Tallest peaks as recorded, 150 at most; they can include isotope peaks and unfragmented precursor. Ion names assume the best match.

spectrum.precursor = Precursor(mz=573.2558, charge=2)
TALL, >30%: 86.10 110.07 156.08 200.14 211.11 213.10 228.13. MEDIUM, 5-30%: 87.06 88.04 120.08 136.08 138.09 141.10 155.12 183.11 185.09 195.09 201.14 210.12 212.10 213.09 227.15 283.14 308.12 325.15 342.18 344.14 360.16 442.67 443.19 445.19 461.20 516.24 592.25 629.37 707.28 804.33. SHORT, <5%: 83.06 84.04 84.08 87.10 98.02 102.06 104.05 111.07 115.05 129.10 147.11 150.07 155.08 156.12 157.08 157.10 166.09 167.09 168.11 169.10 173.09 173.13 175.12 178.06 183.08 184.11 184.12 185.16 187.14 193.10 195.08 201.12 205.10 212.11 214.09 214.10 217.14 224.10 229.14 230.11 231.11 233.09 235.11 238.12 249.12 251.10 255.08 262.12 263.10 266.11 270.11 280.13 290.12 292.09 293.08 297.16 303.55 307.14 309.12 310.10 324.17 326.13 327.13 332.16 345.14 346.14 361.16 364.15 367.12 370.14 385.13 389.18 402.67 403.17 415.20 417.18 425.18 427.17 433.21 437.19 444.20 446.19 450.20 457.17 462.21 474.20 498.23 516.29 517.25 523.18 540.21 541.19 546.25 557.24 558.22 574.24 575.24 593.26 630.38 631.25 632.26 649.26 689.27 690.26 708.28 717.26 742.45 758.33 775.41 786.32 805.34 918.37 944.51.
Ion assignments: 86.10 Imm-L/I, 87.06 a1, 87.10 Imm-L/I iso1, 88.04 Imm-D, 104.05 Imm-M, 110.07 Imm-H, 111.07 Imm-H iso1, 120.08 Imm-F, 156.08 y1, 157.08 y1 iso1, 184.11 int NP-CO, 185.09 int PD-CO, 195.09 y2-H2O, 200.14 a2, 201.14 a2 iso1, 205.10 int TM-CO, 210.12 b2-H2O, 211.11 b2-NH3, 212.10 int NP, 212.11 b2-NH3 iso1, 213.09 int PD, 213.10 y2, 214.09 int PD iso1, 214.10 y2 iso1, 228.13 b2, 229.14 b2 iso1, 231.11 int FT-H2O, 233.09 int TM, 235.11 int DF-CO, 249.12 int FT, 263.10 int DF, 290.12 int TMG, 324.17 b3-H2O, 325.15 b3-NH3, 326.13 y3-H2O, 327.13 int NPD, 342.18 b3, 344.14 y3, 345.14 y3 iso1, 346.14 int DFT-H2O, 360.16 int PDF, 361.16 int PDF iso1, 364.15 int DFT, 402.67 y7++, 403.17 y7++ iso1, 427.17 y4-H2O, 437.19 int FTMG, 445.19 y4, 446.19 y4 iso1, 461.20 int PDFT, 462.21 int PDFT iso1, 474.20 int NPDF, 592.25 y5, 593.26 y5 iso1, 649.26 int PDFTMG, 689.27 y6-H2O, 707.28 y6, 708.28 y6 iso1, 786.32 y7-H2O, 804.33 y7, 805.34 y7 iso1, 918.37 y8
Putative IDs:
- NLNPDFTMGH | near certain
Modified residues: none; Theoretical neutral mass: 1144.4971 Da; Explained intensity: 70%; Observed mass: 1144.497 Da; Peptide ends: one end was not made by the enzyme; Order taken from the database: N1-L2

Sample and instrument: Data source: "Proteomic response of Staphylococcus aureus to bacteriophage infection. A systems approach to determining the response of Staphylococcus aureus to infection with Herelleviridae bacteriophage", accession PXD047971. Biological source: Staphylococcus aureus. Cleavage enzyme: trypsin. MS instrument: Q Exactive HF.